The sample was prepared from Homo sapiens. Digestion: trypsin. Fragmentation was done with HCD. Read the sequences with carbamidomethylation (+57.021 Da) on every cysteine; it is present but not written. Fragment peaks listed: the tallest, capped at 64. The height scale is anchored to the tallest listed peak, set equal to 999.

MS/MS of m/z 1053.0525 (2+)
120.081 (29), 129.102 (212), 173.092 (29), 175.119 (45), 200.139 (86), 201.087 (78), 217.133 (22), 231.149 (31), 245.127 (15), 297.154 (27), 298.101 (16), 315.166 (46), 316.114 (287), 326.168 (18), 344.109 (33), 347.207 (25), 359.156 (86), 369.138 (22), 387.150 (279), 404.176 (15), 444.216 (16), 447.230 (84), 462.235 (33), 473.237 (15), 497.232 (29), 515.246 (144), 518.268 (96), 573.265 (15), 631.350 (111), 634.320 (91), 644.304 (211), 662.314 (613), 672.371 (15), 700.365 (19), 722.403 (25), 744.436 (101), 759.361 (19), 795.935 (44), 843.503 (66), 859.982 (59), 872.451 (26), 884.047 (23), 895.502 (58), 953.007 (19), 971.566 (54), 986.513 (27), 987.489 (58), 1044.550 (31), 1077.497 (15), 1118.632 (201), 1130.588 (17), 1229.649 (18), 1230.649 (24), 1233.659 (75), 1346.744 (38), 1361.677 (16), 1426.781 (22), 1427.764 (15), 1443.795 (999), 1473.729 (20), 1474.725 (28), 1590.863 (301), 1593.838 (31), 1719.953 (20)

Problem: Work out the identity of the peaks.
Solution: F immonium = 120.081 | a2 = 173.092 | y1 = 175.119 | internal AK = 200.139 | b2 = 201.087 | internal FP-CO = 217.133 | internal FP = 245.127 | b3-H2O = 298.101 | internal DAK = 315.166 | b3 = 316.114 | internal AKF = 347.207 | a4 = 359.156 | b4-H2O = 369.138 | b4 = 387.150 | y4 = 447.230 | internal DAKF = 462.235 | internal FPLD = 473.237 | b5-H2O = 497.232 | b5 = 515.246 | y5 = 518.268 | y6 = 631.350 | a6 = 634.320 | b6-H2O = 644.304 | b6 = 662.314 | internal PLDFQV = 700.365 | y13 2+ = 722.403 | y7 = 744.436 | b7 = 759.361 | y14 2+ = 795.935 | y8 = 843.503 | y15 2+ = 859.982 | b8 = 872.451 | y16 2+ = 895.502 | y17 2+ = 953.007 | y9 = 971.566 | parent-NH3 2+ = 1044.550 | y10 = 1118.632 | y11 = 1233.659 | y12 = 1346.744 | b12 = 1361.677 | y13-NH3 = 1426.781 | y13 = 1443.795 | y14 = 1590.863

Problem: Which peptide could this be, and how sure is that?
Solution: AEDAKFPLDFQVILAGSQR
Confidence in the match: 99%
Close rivals: nothing close

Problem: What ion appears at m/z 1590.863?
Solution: For m/z 1590.863, the assignment is y14: the last 14 residues (FPLDFQVILAGSQR), charge 1+.

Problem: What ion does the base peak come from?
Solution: m/z 1443.795, ion y13, the last 13 residues (PLDFQVILAGSQR), charge 1+.

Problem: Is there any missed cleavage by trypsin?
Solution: 1 in total, after K5.